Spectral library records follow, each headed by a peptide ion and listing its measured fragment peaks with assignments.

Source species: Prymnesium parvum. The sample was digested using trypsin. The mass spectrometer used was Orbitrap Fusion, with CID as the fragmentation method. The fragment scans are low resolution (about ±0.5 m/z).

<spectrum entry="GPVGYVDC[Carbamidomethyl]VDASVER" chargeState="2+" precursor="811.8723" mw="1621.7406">
<mz>474.3 486.3 490.4 516.7 528.2 541.4 573.3 593.0 620.3 630.7 631.4 631.9 643.7 644.3 644.8 652.7 653.4 662.4 666.4 676.3 676.6 682.9 687.5 688.3 690.2 704.4 704.9 747.4 762.2 775.3 776.7 779.3 788.4 788.9 793.4 793.9 799.9 802.4 802.9 907.7 917.4 933.5 935.6 951.6 952.6 984.5 1011.6 1022.5 1050.5 1070.5 1093.6 1133.5 1138.6 1149.4 1149.8 1150.7 1236.7 1237.7 1294.5 1295.6 1312.5 1369.8 1398.7 1425.7</mz>
<intensity>27.6 39.4 15.5 16.5 12.8 15.8 53.9 20.1 22.8 89.4 57.4 25.4 25.0 42.7 26.9 21.0 43.5 13.7 12.9 21.2 14.9 20.0 54.8 19.7 16.3 27.4 15.9 19.0 17.7 33.1 16.4 13.1 30.3 14.3 66.3 21.6 16.7 50.1 36.9 17.4 21.4 13.3 47.0 58.3 37.0 15.6 16.9 23.3 100.0 13.9 14.7 13.2 19.8 49.5 16.5 26.4 20.4 41.2 13.5 14.2 12.9 19.0 17.8 14.0</intensity>
<ion>"b5" "" "y4" "" "" "" "b6" "" "" "" "" "" "" "" "" "" "" "" "" "y6" "" "" "" "" "" "" "" "" "" "y7" "" "" "" "" "" "" "" "prec-H2O++" "" "" "" "" "y8" "" "" "" "" "" "y9" "" "" "b11" "" "y10" "" "" "" "" "" "y11-NH3" "y11" "y12" "" ""</ion>
</spectrum>
Confidence: high, 99%

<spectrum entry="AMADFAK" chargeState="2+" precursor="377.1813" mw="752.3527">
<mz>127.1 128.1 147.1 157.2 175.1 175.5 176.1 185.1 186.1 202.6 203.1 204.1 211.2 274.2 341.6 342.3 365.1 368.0 368.7 428.2 480.3 481.3 550.8 551.3 552.2 552.9 568.3 569.4 682.4 683.3</mz>
<intensity>30.7 3.2 1.2 1.4 47.3 1.2 4.2 1.8 2.9 2.6 40.9 6.6 1.1 2.8 4.1 2.6 1.2 1.7 2.1 1.2 5.5 2.5 2.4 100.0 54.7 2.0 1.1 1.6 2.9 2.9</intensity>
<ion>"" "" "" "" "a2" "" "" "b2-H2O" "b2-NH3" "" "b2" "" "" "b3" "y6++" "" "" "" "" "" "y4" "" "" "y5" "" "" "" "" "y6" ""</ion>
</spectrum>
Confidence: high, 99%

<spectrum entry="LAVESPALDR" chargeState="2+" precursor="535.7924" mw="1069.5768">
<mz>157.1 175.0 185.2 186.2 229.2 239.2 284.2 285.2 289.9 358.2 368.3 401.2 413.2 414.3 414.9 431.6 434.6 435.3 443.7 444.2 444.7 457.2 472.1 472.4 474.2 478.6 479.7 482.5 483.5 487.3 500.2 501.3 504.3 504.7 518.3 518.9 525.1 526.7 527.4 527.8 530.5 571.3 572.3 573.5 586.2 615.5 616.4 658.4 659.4 660.1 660.6 688.2 745.5 782.6 787.2 787.5 788.4 789.4 800.4 830.4 886.5 887.4 888.5 958.3</mz>
<intensity>11.9 13.1 46.1 11.2 19.0 13.0 45.8 19.3 7.6 7.3 7.4 10.5 29.1 23.2 9.2 8.1 7.6 13.3 20.9 79.8 22.6 8.4 7.4 7.2 7.3 6.9 7.7 11.6 7.1 7.7 26.3 28.2 11.7 11.5 27.2 11.2 7.5 12.8 71.4 65.6 17.4 51.6 71.5 11.1 7.1 6.9 12.3 66.7 77.3 12.2 11.3 10.7 7.9 9.6 15.2 23.7 100.0 27.8 7.3 12.7 21.9 94.6 37.4 7.7</intensity>
<ion>"y1-H2O or a2" "y1" "b2" "" "" "" "b3" "" "" "" "" "" "b4" "" "" "" "" "" "" "y8++" "" "y4-NH3" "" "" "y4" "" "y9++" "" "" "" "b5" "" "" "" "" "" "" "prec-H2O++" "" "" "" "y5" "" "" "" "" "" "y6" "" "" "" "" "" "" "" "y7" "" "" "" "" "y8" "" "" ""</ion>
</spectrum>
Confidence: high, 99%

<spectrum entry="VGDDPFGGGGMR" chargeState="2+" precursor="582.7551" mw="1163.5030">
<mz>175.1 272.2 275.1 288.2 292.1 293.1 294.2 371.1 387.2 389.7 406.1 407.2 420.1 447.2 477.2 481.6 482.3 483.7 490.2 491.5 492.2 504.3 516.2 518.3 519.3 520.3 521.4 524.3 532.9 534.3 543.4 546.3 560.7 564.3 564.9 570.9 573.1 573.4 573.8 574.3 576.3 610.8 631.3 643.4 644.4 645.3 681.3 688.3 711.5 712.5 757.5 758.6 778.4 779.4 853.2 870.5 871.5 872.4 872.8 873.6 893.5 951.3 989.4 1065.5</mz>
<intensity>7.9 16.3 8.2 9.0 22.5 14.1 5.8 5.4 68.8 15.6 6.1 6.6 7.8 12.1 11.6 6.1 7.9 13.3 15.6 6.4 8.6 5.5 7.3 26.9 10.0 10.5 13.7 5.9 5.5 24.1 10.3 8.0 6.1 10.6 12.5 10.5 7.3 29.1 21.2 9.1 10.9 5.4 11.9 17.3 36.4 21.3 12.8 8.3 10.2 10.7 9.2 6.5 100.0 6.9 6.9 9.5 14.5 27.4 15.6 7.4 12.7 5.7 7.5 6.2</intensity>
<ion>"y1" "b3" "" "y2-H2O" "" "" "" "" "b4" "y8++" "" "" "y4" "y9++" "y5" "" "" "" "" "" "" "" "y6-H2O" "" "" "" "" "y11-H2O++" "" "y6" "" "" "" "" "" "" "" "" "prec-H2O++" "" "" "" "b6" "" "" "" "y7" "b7" "" "" "" "" "y8" "y8 isotope" "" "" "" "" "" "" "y9" "" "" "y11"</ion>
</spectrum>
Confidence: high, 99%

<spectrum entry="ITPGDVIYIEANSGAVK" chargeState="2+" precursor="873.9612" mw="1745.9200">
<mz>356.2 369.2 374.2 482.3 565.4 575.3 583.4 645.3 646.4 647.5 689.3 690.3 696.4 697.3 727.9 733.1 743.4 745.8 758.9 759.4 765.3 766.8 767.4 767.9 775.7 776.4 792.4 818.3 829.2 842.8 847.5 855.8 856.4 857.5 859.7 860.4 865.5 866.1 888.5 889.4 896.2 900.5 901.6 902.4 948.5 972.5 1034.5 1051.5 1052.5 1060.5 1102.6 1121.6 1164.7 1165.4 1165.8 1166.6 1167.6 1168.6 1173.6 1263.6 1264.6 1532.8 1533.6 1601.7</mz>
<intensity>5.6 3.0 3.8 4.4 6.2 4.1 7.3 4.0 5.0 3.8 3.2 3.6 4.7 3.4 5.7 3.1 3.2 3.2 3.5 6.0 3.7 3.2 100.0 42.4 8.7 5.8 6.1 4.4 3.1 4.0 7.4 5.6 16.8 3.7 4.1 4.3 27.3 13.5 8.2 9.0 3.1 3.9 5.3 4.7 5.2 3.7 3.3 6.8 14.4 4.0 3.9 3.0 6.3 9.7 5.2 4.1 3.4 3.8 3.1 6.8 3.1 3.1 4.9 3.6</intensity>
<ion>"y4-H2O" "b4" "y4" "" "b6-H2O" "y6" "b6" "" "y7" "" "" "" "b7" "" "" "" "" "" "" "" "" "" "" "" "y8" "" "" "" "" "" "" "" "" "" "" "" "" "" "y9" "" "" "" "" "" "" "b9" "y10-NH3" "y10" "" "" "" "" "y11" "" "" "" "" "" "" "y12" "y12 isotope" "y15" "" ""</ion>
</spectrum>
Confidence: high, 99%

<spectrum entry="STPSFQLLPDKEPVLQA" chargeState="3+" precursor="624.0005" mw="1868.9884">
<mz>189.2 200.1 218.1 242.1 277.1 331.1 401.1 402.1 403.2 429.2 437.8 438.1 454.2 454.7 498.7 499.2 499.7 532.1 561.7 567.9 573.3 576.8 594.5 595.0 608.2 615.2 615.9 617.2 629.4 630.3 657.2 657.6 659.2 680.3 685.7 686.4 686.7 687.5 743.5 747.9 750.0 761.4 770.7 797.4 818.4 827.4 839.5 841.4 842.0 842.5 845.5 846.6 847.4 856.5 874.4 875.5 891.1 891.5 891.9 907.5 908.4 996.5 997.5 998.5</mz>
<intensity>18.7 16.3 15.5 16.6 17.2 13.8 28.0 17.2 38.3 14.9 41.3 24.2 16.4 23.4 41.3 58.3 17.6 21.1 29.5 20.6 20.7 24.3 33.5 21.9 16.5 24.7 19.2 23.7 19.0 17.0 18.3 17.5 14.0 17.4 14.1 27.8 17.3 19.8 28.1 24.6 23.3 40.6 32.8 28.5 18.2 46.9 13.9 38.6 100.0 33.1 42.4 21.9 23.4 16.2 38.4 21.3 14.1 35.3 41.4 33.3 28.8 31.1 70.2 15.4</intensity>
<ion>"b2" "y2-H2O" "y2" "" "" "y3" "" "" "" "" "b8++" "" "" "" "" "y9++" "" "" "" "" "" "" "" "" "b11++" "" "" "" "" "" "" "" "" "" "" "" "" "" "" "" "" "b7" "b14++" "" "" "b15++" "" "y15++" "" "" "" "" "" "" "b8" "b8 isotope" "b16++" "" "y16++" "" "" "y9" "" ""</ion>
</spectrum>
Confidence: high, 99%